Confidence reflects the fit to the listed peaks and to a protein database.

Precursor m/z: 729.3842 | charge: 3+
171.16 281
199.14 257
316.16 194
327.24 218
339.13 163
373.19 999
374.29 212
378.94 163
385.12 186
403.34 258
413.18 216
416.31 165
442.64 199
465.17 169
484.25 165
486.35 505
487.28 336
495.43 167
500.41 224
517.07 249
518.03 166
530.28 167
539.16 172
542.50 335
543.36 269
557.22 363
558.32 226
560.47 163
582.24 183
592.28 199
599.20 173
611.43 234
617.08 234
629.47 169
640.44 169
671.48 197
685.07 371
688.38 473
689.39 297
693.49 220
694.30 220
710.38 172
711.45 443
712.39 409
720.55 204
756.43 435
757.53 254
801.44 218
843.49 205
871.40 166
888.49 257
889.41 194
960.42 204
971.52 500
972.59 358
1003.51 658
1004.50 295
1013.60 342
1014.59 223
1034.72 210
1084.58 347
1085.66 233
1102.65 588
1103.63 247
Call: VVQSQSVDQIVDSIMALPEK
Probability correct: 99%
PTMs: none; Formula: C94H160N24O33S; Monoisotopic mass: 2185.1300 Da; Precursor error: +0.3 ppm; Share of listed intensity explained: 46%; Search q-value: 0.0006; Neutral mass: 2185.131 Da; Order not fixed by the main ion series: S4-S6, V7-D8, P18-K20
Peak assignments: a2 at 171.16; b2 at 199.14; b3 at 327.24; y3 at 373.19; y3 isotope at 374.29; y4 at 486.35; y5 at 557.22; b11++ at 592.28; b6 at 629.47; y6 at 688.38; b13++ at 693.49; b7-H2O at 710.38; y7 at 801.44; b8 at 843.49; y8 at 888.49; b9 at 971.52; b9 isotope at 972.59; y9 at 1003.51; y9 isotope at 1004.50; b10 at 1084.58; b10 isotope at 1085.66; y10 at 1102.65; y10 isotope at 1103.63

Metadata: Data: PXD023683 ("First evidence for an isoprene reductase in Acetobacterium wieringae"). Experimental condition: organism: enrichment culture (Acetobacterium wieringae and Comamonas sp.); material: cells; medium: H2/bicarbonate minimal medium; treatment: no isoprene; time: 10 days. The protease here was trypsin. Acquisition details: instrument Orbitrap Fusion Lumos, fragmentation HCD. Expect fragment mass errors of up to 0.5 m/z.